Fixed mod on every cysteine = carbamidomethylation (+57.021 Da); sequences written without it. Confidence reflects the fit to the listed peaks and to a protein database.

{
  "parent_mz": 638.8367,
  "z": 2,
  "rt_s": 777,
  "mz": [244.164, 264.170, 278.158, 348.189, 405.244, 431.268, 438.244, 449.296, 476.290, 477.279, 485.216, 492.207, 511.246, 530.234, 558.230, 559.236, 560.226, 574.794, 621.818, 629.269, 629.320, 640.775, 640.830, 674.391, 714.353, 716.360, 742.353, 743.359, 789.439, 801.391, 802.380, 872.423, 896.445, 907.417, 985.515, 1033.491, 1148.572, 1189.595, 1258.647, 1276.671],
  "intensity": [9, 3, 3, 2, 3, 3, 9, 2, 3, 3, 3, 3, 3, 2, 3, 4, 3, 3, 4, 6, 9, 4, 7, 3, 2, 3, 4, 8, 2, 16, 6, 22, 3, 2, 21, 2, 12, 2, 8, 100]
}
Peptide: KYLAYAEGHPK (confidence 0.99)
PTMs: none
Calculated mass: 1275.6612 Da
Precursor mass error: -1.8 ppm
Share of listed intensity explained: 67%
Bonds covered: 7 of 10
Order not shown by the fragments: Y5-E7, P10-K11
Annotated peaks: [(244.16, "y2"), (264.17, "a2"), (348.19, "YLA internal"), (405.24, "b3"), (438.24, "y4"), (476.29, "b4"), (574.79, "y10++"), (801.39, "y7"), (872.42, "y8"), (896.45, "b8"), (985.52, "y9"), (1033.49, "b9"), (1148.57, "y10"), (1276.67, "prec")]

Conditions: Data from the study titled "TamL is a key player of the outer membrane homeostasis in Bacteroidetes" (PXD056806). Source species: Flavobacterium johnsoniae. Recorded for this sample: medium: CYE medium. The proteins had been digested by trypsin. Note that the instrument was timsTOF Pro.